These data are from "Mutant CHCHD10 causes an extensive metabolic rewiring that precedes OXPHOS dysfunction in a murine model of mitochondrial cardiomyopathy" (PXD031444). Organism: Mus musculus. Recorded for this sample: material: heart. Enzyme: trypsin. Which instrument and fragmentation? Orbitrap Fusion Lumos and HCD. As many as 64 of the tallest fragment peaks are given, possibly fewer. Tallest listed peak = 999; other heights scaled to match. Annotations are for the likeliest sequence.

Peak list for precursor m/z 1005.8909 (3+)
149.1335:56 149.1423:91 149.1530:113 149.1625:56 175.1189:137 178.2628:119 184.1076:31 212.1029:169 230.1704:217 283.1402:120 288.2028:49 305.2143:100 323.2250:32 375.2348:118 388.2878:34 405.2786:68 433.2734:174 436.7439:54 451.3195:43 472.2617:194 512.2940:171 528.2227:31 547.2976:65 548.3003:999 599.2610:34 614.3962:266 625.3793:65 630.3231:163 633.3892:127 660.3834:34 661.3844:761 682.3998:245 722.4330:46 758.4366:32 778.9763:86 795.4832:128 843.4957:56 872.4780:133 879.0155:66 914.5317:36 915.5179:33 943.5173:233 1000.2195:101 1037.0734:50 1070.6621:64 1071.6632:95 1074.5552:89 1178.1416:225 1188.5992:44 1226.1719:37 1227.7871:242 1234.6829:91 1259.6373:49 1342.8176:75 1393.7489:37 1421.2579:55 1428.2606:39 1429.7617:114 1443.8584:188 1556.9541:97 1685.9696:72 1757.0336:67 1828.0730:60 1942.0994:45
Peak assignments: 175.1189 (y1), 288.2028 (y2), 375.2348 (y3), 512.2940 (y4), 625.3793 (y5), 682.3998 (y6), 795.4832 (y7), 1227.7871 (y8), 614.3962 (y8^2), 1342.8176 (y9), 1443.8584 (y10), 722.4330 (y10^2), 1556.9541 (y11), 778.9763 (y11^2), 843.4957 (y12^2), 1757.0336 (y13), 879.0155 (y13^2), 1828.0730 (y14), 914.5317 (y14^2), 1942.0994 (y15), 1037.0734 (y16^2), 1178.1416 (y19^2), 1234.6829 (y20^2), 433.2734 (b1), 548.3003 (b2), 661.3844 (b3), 758.4366 (b4), 872.4780 (b5), 943.5173 (b6), 1074.5552 (b7), 1188.5992 (b8), 1259.6373 (b9), 1226.1719 (y20-NH3^2), 405.2786 (a1), 633.3892 (a3), 915.5179 (a6), 1000.2195 (prec-NH3^3), 184.1076 (internal-PN-CO), 212.1029 (internal-PN), 283.1402 (internal-PNA), 528.2227 (internal-PNAMN), 599.2610 (internal-PNAMNA), 305.2143 (whole tag)
Candidates, best first:
* [+304.2071]-QDLPNAMNAAEITDK[+304.2071]LGLHSLR	99%
Mods: a TMTpro tag on the N-terminus and a TMTpro tag on K15; Calculated mass: 3014.6468 Da; Precursor mass error: +1.3 ppm; Bond coverage: 21 of 21; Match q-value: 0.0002